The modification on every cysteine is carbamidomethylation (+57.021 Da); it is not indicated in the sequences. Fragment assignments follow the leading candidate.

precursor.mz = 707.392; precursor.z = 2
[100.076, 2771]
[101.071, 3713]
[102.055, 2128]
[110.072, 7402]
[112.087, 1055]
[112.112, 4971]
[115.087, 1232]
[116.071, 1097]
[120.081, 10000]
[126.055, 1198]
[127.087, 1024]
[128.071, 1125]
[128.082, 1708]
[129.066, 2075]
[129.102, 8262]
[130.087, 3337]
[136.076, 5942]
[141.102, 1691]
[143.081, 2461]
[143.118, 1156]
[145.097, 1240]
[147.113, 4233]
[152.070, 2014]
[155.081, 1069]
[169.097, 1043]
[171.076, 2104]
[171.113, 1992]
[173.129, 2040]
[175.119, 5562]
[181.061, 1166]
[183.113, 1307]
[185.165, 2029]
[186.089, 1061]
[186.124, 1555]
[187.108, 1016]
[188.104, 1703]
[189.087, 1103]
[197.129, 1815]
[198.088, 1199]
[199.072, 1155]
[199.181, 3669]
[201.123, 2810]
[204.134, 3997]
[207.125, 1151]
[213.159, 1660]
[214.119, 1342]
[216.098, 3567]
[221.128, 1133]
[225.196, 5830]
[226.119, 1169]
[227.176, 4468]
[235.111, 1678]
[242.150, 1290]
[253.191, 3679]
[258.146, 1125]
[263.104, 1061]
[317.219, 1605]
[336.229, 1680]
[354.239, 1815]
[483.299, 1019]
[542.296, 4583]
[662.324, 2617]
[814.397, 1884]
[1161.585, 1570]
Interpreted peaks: 147.11 [y1], 542.30 [y5], 814.40 [y8], 1161.59 [y11], 253.19 [b2], 354.24 [b3], 129.10 [y1-H2O], 130.09 [y1-NH3], 336.23 [b3-H2O], 483.30 [b4-H2O], 112.11 [a1], 225.20 [a2], 258.15 [int. VSA], 120.08 [imm F]
Hits:
#1 [Delta:H(2)C(2)]-ILTFVSANPPSNK	doubtful
Precursor neutral mass: 1412.769 Da

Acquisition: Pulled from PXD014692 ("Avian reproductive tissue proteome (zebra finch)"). The sample derives from Taeniopygia guttata. Gonads dounced in RIPA buffer, 150 µg protein run on NuPAGE gel, 4 molecular-weight fractions per sample, in-gel trypsin digestion, StageTip desalting; EASY-nLC 1200 C18 215-min gradient, Q Exactive HF Top20 DDA, MaxQuant LFQ. Recorded for this sample: run type: fraction series; extract: RIPA buffer protein extract, SDS-PAGE in-gel tryptic digest. The peptides result from digestion with trypsin. The fragments were produced by HCD.